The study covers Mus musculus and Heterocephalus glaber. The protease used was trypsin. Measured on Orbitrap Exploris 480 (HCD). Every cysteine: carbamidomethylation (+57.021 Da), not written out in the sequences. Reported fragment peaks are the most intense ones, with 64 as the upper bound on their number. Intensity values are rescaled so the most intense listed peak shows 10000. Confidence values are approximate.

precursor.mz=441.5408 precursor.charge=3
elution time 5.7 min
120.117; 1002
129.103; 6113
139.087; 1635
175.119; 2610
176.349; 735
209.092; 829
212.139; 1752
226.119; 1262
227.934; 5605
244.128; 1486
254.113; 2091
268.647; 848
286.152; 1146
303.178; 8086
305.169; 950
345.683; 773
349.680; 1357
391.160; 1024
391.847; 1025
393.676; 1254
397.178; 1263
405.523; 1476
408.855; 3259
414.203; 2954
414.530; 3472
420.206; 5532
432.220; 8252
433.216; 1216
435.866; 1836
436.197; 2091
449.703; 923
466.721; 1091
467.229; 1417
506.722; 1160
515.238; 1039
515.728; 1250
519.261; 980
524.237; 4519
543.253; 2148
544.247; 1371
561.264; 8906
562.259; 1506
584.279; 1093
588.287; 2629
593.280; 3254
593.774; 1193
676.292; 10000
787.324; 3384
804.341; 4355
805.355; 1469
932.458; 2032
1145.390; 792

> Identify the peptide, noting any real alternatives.
M(ox)KDKQDEEQR
Confidence: near certain, 99%

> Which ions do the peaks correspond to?
676.29 = y5, 561.26 = y4, 432.22 = y3, 303.18 = y2, 420.21 = prec-CH4SO^3+, 524.24 = y8^2+, 804.34 = y6, 787.32 = y6-NH3, 588.29 = y9^2+, 175.12 = y1, 543.25 = y4-H2O, 436.20 = prec-NH3^3+ iso1, 435.87 = prec-NH3^3+, 212.14 = b2-CH4SO, 244.13 = KD internal, 393.68 = y6-H2O^2+, 515.73 = y8-NH3^2+, 286.15 = y2-NH3, 466.72 = y7^2+, 515.24 = y8-H2O^2+, 391.16 = b3, 519.26 = b4

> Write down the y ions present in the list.
y1, y2, y3, y4, y5, y6, y7, y8 and y9.

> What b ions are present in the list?
b3 and b4.

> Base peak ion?
Identity of m/z 676.292: y5 - the last 5 residues (DEEQR), charge 1+.

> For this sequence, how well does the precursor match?
We calculate m/z 441.5384, so the error is +5.5 ppm.